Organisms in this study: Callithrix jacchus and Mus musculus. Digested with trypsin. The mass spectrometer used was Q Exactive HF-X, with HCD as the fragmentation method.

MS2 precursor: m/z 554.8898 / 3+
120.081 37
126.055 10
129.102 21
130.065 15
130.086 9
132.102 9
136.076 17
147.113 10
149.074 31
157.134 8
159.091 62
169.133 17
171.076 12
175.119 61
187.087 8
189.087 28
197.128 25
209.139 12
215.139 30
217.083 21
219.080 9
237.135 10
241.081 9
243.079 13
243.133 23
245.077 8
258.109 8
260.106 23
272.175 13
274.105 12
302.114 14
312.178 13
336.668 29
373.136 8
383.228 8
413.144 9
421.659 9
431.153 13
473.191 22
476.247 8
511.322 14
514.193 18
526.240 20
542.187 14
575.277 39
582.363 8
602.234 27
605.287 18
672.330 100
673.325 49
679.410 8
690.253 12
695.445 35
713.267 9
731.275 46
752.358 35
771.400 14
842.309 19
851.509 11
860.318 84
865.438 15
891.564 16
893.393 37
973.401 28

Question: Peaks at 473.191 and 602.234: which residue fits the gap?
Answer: The residue matching the gap of 129.043 is glutamate (E), residue mass 129.043.

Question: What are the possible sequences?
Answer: MQEDWIEEEC[Carboxymethyl]HR (prob. 99%)

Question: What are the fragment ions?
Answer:
- y1, 175.119
- y2, 312.178
- y3, 473.191
- y4, 602.234
- y5, 731.275
- y6, 860.318
- y7, 973.401
- b2, 260.106
- b5, 690.253
- y5-H2O, 713.267
- y6-H2O, 842.309
- y6-H2O^2, 421.659
- b2-NH3, 243.079
- internal QED, 373.136
- internal EDW-H2O, 413.144
- internal EDW, 431.153
- immonium W, 159.091

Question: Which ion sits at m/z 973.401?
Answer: The ion y7 gives the peak at m/z 973.401; it corresponds to the last 7 residues (IEEECHR), charge 1+.

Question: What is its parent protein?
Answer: Syntaphilin (Snph, Q80U23, Mus musculus), residues 117 to 128; the same sequence is also encoded elsewhere (other genes: 2).